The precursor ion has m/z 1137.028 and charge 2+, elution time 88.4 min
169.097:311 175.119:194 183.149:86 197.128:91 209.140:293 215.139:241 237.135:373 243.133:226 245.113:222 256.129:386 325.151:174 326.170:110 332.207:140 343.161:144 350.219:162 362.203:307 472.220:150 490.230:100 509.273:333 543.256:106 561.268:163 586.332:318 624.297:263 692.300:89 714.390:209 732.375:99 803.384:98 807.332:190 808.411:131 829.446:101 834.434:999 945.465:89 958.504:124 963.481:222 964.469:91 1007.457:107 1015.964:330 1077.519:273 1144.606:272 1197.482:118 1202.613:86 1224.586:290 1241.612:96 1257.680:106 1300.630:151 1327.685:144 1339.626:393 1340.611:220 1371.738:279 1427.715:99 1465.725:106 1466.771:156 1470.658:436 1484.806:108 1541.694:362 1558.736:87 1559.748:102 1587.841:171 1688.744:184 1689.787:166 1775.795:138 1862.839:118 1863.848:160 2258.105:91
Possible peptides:
#1 LEPASSFAMDFNEPLDFSQK (high, 99%)
Modified residues: none; Explained intensity: 53%; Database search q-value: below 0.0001; Taxon: Mus musculus; Measured neutral mass: 2272.041 Da; Order not fixed by the main ion series: L1-E2, P3-A4, P14-L15, S18-K20
Annotated peaks:
169.097 311 PA internal
175.119 194 unknown
183.149 86 unknown
197.128 91 unknown
209.140 293 unknown
215.139 241 a2
237.135 373 unknown
243.133 226 b2
245.113 222 unknown
256.129 386 PAS internal
325.151 174 unknown
326.170 110 PLD internal
332.207 140 unknown
343.161 144 PASS internal
350.219 162 unknown
362.203 307 y3
472.220 150 unknown
490.230 100 PASSF internal
509.273 333 y4
543.256 106 unknown
561.268 163 PASSFA internal
586.332 318 unknown
624.297 263 y5
692.300 89 unknown
714.390 209 unknown
732.375 99 unknown
803.384 98 b8
807.332 190 unknown
808.411 131 unknown
829.446 101 unknown
834.434 999 y7
945.465 89 y8-H2O
958.504 124 unknown
963.481 222 y8
964.469 91 unknown
1007.457 107 y18-NH3++
1015.964 330 y18++
1077.519 273 y9
1144.606 272 unknown
1197.482 118 unknown
1202.613 86 unknown
1224.586 290 y10
1241.612 96 unknown
1257.680 106 unknown
1300.630 151 unknown
1327.685 144 unknown
1339.626 393 y11
1340.611 220 unknown
1371.738 279 unknown
1427.715 99 unknown
1465.725 106 unknown
1466.771 156 unknown
1470.658 436 y12
1484.806 108 unknown
1541.694 362 y13
1558.736 87 unknown
1559.748 102 unknown
1587.841 171 unknown
1688.744 184 y14
1689.787 166 unknown
1775.795 138 y15
1862.839 118 y16
1863.848 160 y16 iso1
2258.105 91 unknown
Looks chimeric with: HVILGTQQFKPNEFASQINLSVENAWGILR [z=3] - 175.12 y1, 237.14 b2, 350.22 b3, 958.50 y8, 1144.61 y10, 1371.74 y12

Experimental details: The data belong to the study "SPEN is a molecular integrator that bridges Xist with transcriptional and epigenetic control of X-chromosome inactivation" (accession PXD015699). The sample was obtained from Mus musculus. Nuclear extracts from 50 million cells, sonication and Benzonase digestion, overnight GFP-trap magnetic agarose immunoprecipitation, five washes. The protease used was trypsin. Instrument used: Q Exactive HF-X. Fragmentation used: HCD.